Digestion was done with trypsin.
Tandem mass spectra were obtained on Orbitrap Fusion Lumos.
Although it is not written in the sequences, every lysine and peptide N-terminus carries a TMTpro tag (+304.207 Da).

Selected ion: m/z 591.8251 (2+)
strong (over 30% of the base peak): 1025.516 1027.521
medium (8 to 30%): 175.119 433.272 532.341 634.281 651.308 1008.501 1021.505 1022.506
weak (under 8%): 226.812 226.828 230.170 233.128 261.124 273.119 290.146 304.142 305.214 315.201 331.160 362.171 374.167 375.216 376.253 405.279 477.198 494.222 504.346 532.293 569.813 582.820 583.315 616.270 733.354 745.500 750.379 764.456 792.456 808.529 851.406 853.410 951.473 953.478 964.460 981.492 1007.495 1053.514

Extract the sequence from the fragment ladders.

A neutral mass of 1181.636 Da follows from the precursor at m/z 591.8251 with charge 2+.

y series read C-terminus first; origin at water plus a proton (19.018):
y1 175.119: +156.101 = R
y2 290.146: +115.027 = D
y? 651.308: +361.162 = an open gap
y? 750.379: +99.071 = V
From the final y ion to the whole peptide (MH+): 432.26 = Q with the terminal +304.21

From a start of one proton (1.007), the b ions read from the N-terminal end:
b1 433.272: +432.265 = Q with the terminal +304.21
b2 532.341: +99.069 = V
b4 792.456: +260.115 = possibly L/I + M(+15.99), or P + Y (order not shown)
Gap from the last b ion to MH+ - H2O: 372.18 = a mass that would fit W + W

Across the two ladders, b 792.456 to the complement of y 290.146: 101.05 = T

Putting the steps together: QV(260.115 Da)TDR. This is not a full sequence.

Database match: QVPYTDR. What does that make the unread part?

The gap of 260.115 is PY, calculated 260.116.
The whole peptide comes to 1181.637 Da, against 1181.636 measured.

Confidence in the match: highly likely, 95%
Fragment ions: 175.119 -> y_1, 290.146 -> y_2, 651.308 -> y_5, 750.379 -> y_6, 433.272 -> b_1, 532.341 -> b_2, 792.456 -> b_4, 273.119 -> y_2-NH3, 374.167 -> y_3-NH3, 634.281 -> y_5-NH3, 733.354 -> y_6-NH3, 405.279 -> a_1, 504.346 -> a_2, 764.456 -> a_4, 582.820 -> prec-H2O^2, 583.315 -> prec-NH3^2, 362.171 -> internal PYT, 477.198 -> internal PYTD, 305.214 -> tag ion